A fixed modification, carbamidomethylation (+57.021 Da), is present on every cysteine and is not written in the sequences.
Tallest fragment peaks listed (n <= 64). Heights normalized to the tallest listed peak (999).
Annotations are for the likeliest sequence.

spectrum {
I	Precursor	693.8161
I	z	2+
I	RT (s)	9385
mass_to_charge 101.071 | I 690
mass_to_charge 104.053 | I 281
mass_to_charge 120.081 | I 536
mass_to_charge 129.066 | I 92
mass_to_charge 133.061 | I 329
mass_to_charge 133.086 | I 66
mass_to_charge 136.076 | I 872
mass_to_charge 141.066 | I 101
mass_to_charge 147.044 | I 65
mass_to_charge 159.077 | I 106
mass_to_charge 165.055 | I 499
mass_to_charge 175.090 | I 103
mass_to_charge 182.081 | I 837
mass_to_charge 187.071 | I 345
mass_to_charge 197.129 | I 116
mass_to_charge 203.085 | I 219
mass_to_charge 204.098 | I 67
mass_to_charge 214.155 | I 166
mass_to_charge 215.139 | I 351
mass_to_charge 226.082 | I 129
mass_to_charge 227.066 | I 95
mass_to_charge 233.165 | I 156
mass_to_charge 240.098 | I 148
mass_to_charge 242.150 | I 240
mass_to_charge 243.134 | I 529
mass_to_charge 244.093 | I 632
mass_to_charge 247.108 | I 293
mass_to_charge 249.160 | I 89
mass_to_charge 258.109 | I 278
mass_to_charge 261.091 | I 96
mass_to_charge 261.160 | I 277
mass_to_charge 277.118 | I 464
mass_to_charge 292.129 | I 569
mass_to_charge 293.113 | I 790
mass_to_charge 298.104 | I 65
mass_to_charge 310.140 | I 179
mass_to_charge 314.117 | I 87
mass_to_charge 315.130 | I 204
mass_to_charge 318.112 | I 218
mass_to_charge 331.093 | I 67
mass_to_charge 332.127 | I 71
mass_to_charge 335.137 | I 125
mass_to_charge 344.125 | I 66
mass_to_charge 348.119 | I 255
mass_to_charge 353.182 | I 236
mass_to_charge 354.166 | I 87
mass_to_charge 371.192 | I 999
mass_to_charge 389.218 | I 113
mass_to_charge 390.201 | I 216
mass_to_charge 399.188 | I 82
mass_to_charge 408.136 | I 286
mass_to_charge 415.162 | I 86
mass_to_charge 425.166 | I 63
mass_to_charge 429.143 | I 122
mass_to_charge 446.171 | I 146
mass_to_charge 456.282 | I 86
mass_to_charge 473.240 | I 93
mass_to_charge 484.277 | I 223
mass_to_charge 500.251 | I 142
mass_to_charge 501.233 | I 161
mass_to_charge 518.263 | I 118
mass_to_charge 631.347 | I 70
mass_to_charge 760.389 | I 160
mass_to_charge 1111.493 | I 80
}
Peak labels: {"y1 +Y": 182.08, "y2 +Q": 310.14, "y3 +D": 425.17, "b2 +LE": 243.13, "b3 +Q": 371.19, "b4 +L": 484.28, "b5 +F": 631.35, "b6 +E": 760.39, "y2-H2O": 292.13, "y2-NH3": 293.11, "y3-NH3": 408.14, "b3-H2O": 353.18, "b3-NH3": 354.17, "a2": 215.14, "a4": 456.28, "int AD-CO": 159.08, "int MA-CO": 175.09, "int AD": 187.07, "int MA": 203.09, "int QL-CO": 214.16, "int LF-CO": 233.17, "int EQ-H2O": 240.10, "int QL": 242.15, "int DQ": 244.09, "int EQ": 258.11, "int EM": 261.09, "int LF": 261.16, "int FE": 277.12, "int EMA-H2O": 314.12, "int ADQ": 315.13, "int MAD": 318.11, "int EMA": 332.13, "int QLF": 389.22, "int LFE": 390.20, "int MADQ": 446.17, "int EQLF": 518.26, "Imm-Q": 101.07, "Imm-M": 104.05, "Imm-F": 120.08, "Imm-Y": 136.08}
Top candidate: LEQLFEMADQY
Posterior probability: 99%
Mods: none
Elemental formula: C62H91N13O21S
Calculated mass: 1385.6173 Da
Intensity explained: 79%
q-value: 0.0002
Protein's organism: Homo sapiens
Precursor neutral mass: 1385.618 Da
Termini: one end was not made by the enzyme

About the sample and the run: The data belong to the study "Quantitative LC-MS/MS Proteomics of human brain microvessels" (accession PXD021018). The biological source of the sample is Homo sapiens. The protease used was trypsin. These are HCD spectra acquired on Q Exactive HF.